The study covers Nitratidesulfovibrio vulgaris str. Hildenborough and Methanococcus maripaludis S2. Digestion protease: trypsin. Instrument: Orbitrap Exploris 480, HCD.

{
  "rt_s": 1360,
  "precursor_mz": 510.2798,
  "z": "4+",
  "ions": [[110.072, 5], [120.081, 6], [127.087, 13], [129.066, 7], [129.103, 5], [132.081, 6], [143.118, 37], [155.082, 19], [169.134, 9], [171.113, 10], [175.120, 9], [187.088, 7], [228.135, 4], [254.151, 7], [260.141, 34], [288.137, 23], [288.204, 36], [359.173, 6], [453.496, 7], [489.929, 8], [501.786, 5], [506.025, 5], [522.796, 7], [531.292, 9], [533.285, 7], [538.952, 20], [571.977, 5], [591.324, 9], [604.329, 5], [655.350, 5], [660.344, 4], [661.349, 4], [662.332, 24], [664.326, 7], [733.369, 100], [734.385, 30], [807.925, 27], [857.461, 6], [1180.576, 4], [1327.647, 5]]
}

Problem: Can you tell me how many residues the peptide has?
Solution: The peptide is 19 residues long.

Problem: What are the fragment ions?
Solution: 175.120 [y1 +R] | 288.204 [y2 +L] | 522.796 [y9^2+] | 591.324 [y10^2+ +H] | 655.350 [y11^2+ +Q] | 734.385 [y13^2+ +GT] | 489.929 [y13^3+] | 807.925 [y14^2+ +F] | 538.952 [y14^3+] | 571.977 [y15^3+ +V] | 604.329 [y16^3+ +P] | 453.496 [y16^4+] | 171.113 [b2 +GL] | 228.135 [b3 +G] | 857.461 [b9] | 143.118 [a2] | 506.025 [parent-NH3^4+] | 127.087 [internal GP-CO] | 155.082 [internal GP] | 254.151 [internal GPV] | 110.072 [imm. H] | 120.081 [imm. F]

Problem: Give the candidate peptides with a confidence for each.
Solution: GLGPVFGTQHSTVRPTDLR
Match probability: 99%
Next best: -
Apparently also in the isolation window: TWAMEQVR (2+), giving 288.137 [b2] | 359.173 [b3] | 531.292 [y4] | 662.332 [y5] | 733.369 [y6]